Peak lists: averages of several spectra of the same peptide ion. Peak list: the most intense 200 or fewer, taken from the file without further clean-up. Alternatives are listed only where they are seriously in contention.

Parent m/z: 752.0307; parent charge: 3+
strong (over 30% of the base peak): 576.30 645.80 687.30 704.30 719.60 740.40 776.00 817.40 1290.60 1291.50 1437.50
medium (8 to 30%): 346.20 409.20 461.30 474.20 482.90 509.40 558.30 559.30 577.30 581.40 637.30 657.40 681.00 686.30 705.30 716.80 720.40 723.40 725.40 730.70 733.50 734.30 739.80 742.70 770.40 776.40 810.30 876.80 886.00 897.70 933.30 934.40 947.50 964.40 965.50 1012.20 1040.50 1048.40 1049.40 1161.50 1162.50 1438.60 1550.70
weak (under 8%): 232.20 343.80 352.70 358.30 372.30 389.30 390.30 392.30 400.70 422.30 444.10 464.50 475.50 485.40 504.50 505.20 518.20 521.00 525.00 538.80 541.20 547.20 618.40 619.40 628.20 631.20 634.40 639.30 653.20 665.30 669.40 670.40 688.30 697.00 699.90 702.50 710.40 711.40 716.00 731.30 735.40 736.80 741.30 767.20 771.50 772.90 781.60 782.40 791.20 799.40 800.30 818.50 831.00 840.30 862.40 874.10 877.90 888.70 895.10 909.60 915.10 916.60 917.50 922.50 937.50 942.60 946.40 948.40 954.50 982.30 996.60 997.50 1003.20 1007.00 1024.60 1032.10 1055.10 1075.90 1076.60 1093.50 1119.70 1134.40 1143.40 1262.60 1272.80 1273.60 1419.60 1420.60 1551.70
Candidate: FPAGNGLLYDLEFLQDDNGR
Confidence: near certain, 99%
Calculated monoisotopic mass: 2253.0702 Da
Backbone bonds with an ion: 12 of 19
Source protein: Saccharopine dehydrogenase [NAD(+), L-lysine-forming] (lys3, Q09694)
Protein positions: 111-130
Protein's organism: Schizosaccharomyces pombe
Marked peaks: y2 (232.20) | y3 (346.20) | y4 (461.30) | y5 (576.30) | y6 (704.30) | y7 (817.40) | y7^2 (409.20) | y8 (964.40) | y8^2 (482.90) | y9 (1093.50) | y12^2 (742.70) | b7 (657.40) | b8 (770.40) | b10 (1048.40) | b11 (1161.50) | b11^2 (581.40) | b12 (1290.60) | b12^2 (645.80) | b13 (1437.50) | b13^2 (719.60) | b14 (1550.70) | b14^2 (776.00) | b16^2 (897.70) | b18^2 (1012.20) | b19^2 (1040.50) | y5-H2O (558.30) | y6-H2O (686.30) | y6-NH3 (687.30) | b7-H2O (639.30) | y5 M+1 (577.30) | y6-NH3 M+1 (688.30) | y6 M+1 (705.30) | b8 M+1 (771.50) | y7 M+1 (818.50) | y8 M+1 (965.50) | b10 M+1 (1049.40) | b11 M+1 (1162.50) | b12 M+1 (1291.50) | b13 M+1 (1438.60) | b14 M+1 (1551.70)

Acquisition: Taxon: Schizosaccharomyces pombe. Precursor fragmentation: CID. Expect fragment mass errors of up to 0.5 m/z.